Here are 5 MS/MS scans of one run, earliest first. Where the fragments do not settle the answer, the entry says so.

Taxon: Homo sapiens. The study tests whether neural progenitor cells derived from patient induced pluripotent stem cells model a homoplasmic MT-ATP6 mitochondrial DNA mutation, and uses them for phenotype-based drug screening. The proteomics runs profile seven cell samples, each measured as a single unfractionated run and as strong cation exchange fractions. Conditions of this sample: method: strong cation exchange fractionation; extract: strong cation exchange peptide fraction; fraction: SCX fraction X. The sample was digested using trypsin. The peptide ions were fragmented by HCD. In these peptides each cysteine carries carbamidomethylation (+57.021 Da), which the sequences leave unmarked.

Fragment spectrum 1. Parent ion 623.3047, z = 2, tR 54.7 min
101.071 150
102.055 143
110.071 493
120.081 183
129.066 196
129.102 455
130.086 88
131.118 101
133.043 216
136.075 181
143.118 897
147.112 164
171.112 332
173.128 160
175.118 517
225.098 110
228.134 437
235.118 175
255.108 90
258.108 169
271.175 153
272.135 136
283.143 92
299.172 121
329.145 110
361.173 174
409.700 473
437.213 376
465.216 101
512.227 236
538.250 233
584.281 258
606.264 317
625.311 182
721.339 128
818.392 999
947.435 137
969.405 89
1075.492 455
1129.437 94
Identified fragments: 175.118 [y1 +R] | 437.213 [y3 +FD] | 584.281 [y4 +F] | 721.339 [y5 +H] | 361.173 [y5(2+)] | 818.392 [y6 +P] | 409.700 [y6(2+)] | 947.435 [y7 +E] | 1075.492 [y9 +GA] | 538.250 [y9(2+)] | 171.112 [b2 +AV] | 228.134 [b3 +G] | 299.172 [b4 +A] | 272.135 [y2-H2O] | 465.216 [y7-H2O(2+)] | 143.118 [a2] | 271.175 [a4] | 101.071 [internal GA-CO] | 129.066 [internal GA] | 235.118 [internal PH] | 258.108 [internal GAE] | 102.055 [immonium E] | 110.071 [immonium H] | 120.081 [immonium F]
Best match: AVGAEPHFFDR, 99%
Observed mass: 1244.595 Da; Order not fixed by the main ion series: A1-V2, F9-D10

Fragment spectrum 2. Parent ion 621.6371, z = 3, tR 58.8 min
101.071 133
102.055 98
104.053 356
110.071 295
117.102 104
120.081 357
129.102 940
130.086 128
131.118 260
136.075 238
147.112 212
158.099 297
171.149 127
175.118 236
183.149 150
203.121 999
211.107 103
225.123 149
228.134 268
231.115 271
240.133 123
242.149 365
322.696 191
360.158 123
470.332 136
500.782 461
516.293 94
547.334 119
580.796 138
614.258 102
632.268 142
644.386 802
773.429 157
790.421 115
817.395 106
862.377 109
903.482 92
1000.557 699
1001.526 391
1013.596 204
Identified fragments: 147.112 [y1 +K] | 547.334 [y4 +PRF] | 644.386 [y5 +P] | 322.696 [y5(2+)] | 773.429 [y6 +E] | 1001.526 [y8 +PM] | 231.115 [b2 +MV] | 360.158 [b3 +E] | 862.377 [b7] | 129.102 [y1-H2O] | 130.086 [y1-NH3] | 203.121 [a2] | 101.071 [immonium Q] | 102.055 [immonium E] | 104.053 [immonium M] | 120.081 [immonium F]
Best match: MVEMQKDPMEPPRFK, 99%
Taxon: Homo sapiens; Observed mass: 1861.889 Da; Order not fixed by the main ion series: M1-V2, M4-D7, P8-M9, P12-F14

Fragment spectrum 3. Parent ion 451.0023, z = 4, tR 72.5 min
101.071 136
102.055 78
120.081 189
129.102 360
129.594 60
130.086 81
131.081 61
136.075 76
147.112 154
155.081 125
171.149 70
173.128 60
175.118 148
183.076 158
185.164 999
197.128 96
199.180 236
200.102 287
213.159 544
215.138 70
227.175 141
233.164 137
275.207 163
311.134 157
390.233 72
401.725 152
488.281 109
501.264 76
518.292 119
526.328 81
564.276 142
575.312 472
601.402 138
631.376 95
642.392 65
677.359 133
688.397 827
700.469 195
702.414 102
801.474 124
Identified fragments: 147.112 [y1 +K] | 275.207 [y2 +K] | 390.233 [y3 +D] | 518.292 [y4 +Q] | 631.376 [y5 +L] | 702.414 [y6 +A] | 200.102 [b2 +QA] | 129.102 [y1-H2O] | 130.086 [y1-NH3] | 129.594 [y2-NH3(2+)] | 501.264 [y4-NH3] | 183.076 [b2-NH3] | 311.134 [b3-NH3] | 101.071 [a1] | 102.055 [immonium E]
Best match: QAQLEKELSAALQDKK at M+1, 90%
Taxon: Homo sapiens; Observed mass: 1799.980 Da (M+1 peak); Order not fixed by the main ion series: Q1-A2, Q3-A10

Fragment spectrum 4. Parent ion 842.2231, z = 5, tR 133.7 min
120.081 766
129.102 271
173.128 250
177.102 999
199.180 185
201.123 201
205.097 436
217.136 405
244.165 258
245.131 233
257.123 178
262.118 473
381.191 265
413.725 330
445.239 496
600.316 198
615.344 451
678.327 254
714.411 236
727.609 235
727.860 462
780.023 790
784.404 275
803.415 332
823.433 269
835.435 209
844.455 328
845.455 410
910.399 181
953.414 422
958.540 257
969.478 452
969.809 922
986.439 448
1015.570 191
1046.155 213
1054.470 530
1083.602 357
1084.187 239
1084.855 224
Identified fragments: 803.415 [y6] | 1015.570 [y8 +LV] | 835.435 [y14(2+)] | 969.478 [y26(3+)] | 1046.155 [y28(3+) +DD] | 844.455 [b8] | 120.081 [immonium F] | 845.455 [b8 M+1] | 969.809 [y26(3+) M+1]
Best match: QVASPFTLIIDDPSGNSFVENPHAPQKDDALVITHYNR at M+1, 55%
Observed mass: 4206.079 Da (M+1 peak)

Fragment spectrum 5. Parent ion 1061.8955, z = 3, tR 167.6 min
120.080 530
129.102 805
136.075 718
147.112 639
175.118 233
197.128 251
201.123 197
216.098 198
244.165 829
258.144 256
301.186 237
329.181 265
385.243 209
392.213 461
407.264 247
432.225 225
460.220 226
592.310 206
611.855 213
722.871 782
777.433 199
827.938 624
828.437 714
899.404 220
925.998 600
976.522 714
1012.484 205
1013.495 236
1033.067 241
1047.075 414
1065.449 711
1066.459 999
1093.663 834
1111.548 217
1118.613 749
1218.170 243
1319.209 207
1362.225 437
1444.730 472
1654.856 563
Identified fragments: 147.112 [y1 +K] | 392.213 [y4 +SSA] | 899.404 [y9] | 1012.484 [y10 +L] | 1111.548 [y11 +V] | 1444.730 [y14 +PVH] | 722.871 [y14(2+)] | 1654.856 [y16 +PI] | 827.938 [y16(2+)] | 925.998 [y18(2+) +PV] | 976.522 [y19(2+) +T] | 1033.067 [y20(2+) +I] | 1218.170 [y24(2+)] | 1362.225 [y27(2+) +SSN] | 201.123 [b2 +LS] | 258.144 [b3 +G] | 329.181 [b4 +A] | 460.220 [b5 +M] | 129.102 [y1-H2O] | 301.186 [a4] | 432.225 [a5] | 197.128 [internal PV] | 216.098 [internal SGA] | 385.243 [internal GIIT] | 407.264 [internal PVPI] | 120.080 [immonium F] | 828.437 [y16(2+) M+1] | 1013.495 [y10 M+1]
Best match: LSGAMSSNSLGIITPVPIPVHVLSFSADSSAK at M+1, 90%
Taxon: Homo sapiens; Observed mass: 3182.665 Da (M+1 peak); Order not fixed by the main ion series: L1-S2, S6-N8, S9-I12, P15-V16, P17-I18, P19-H21, S24-D28, S29-A31